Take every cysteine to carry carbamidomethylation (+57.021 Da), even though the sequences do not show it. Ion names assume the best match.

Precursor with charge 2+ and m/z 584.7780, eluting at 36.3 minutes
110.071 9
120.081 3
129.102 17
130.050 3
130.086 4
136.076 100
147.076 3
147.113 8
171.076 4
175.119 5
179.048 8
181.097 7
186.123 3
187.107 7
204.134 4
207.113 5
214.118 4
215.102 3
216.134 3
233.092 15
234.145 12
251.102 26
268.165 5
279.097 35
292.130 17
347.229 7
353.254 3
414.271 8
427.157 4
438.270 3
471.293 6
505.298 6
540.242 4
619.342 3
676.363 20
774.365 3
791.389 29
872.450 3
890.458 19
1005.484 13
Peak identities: [(136.076, "Imm-Y"), (279.097, "b2"), (791.389, "y8"), (251.102, "a2"), (676.363, "y7"), (890.458, "y9"), (129.102, "y1-H2O"), (1005.484, "y10"), (234.145, "y2"), (147.113, "y1"), (187.107, "internal-DV-CO"), (347.229, "y3"), (505.298, "y5"), (130.086, "y1-NH3"), (872.450, "y9-H2O"), (619.342, "y6"), (215.102, "internal-DV"), (216.134, "y2-H2O"), (774.365, "y8-NH3")]
Hits: {"YDVDGNGTISK": "99%"}
Formula: C49H77N13O20
Theoretical neutral mass: 1167.5408 Da
Mass error: +0.6 ppm
Matched intensity: 72%
Bond coverage: 9 of 10
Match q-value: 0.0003
Protein: Recoverin (RCVRN, P21457)
Location: 109-119
Measured neutral mass: 1167.541 Da
Termini: one end was not made by the enzyme
Stretches of unproven order: G7-T8

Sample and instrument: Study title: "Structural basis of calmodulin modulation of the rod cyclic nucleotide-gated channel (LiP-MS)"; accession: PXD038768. The biological source of the sample is Bos taurus. Sample details: material: rod outer segment membranes. Proteolysis: trypsin. The instrument in this experiment was Orbitrap Exploris 480; ions were fragmented by HCD.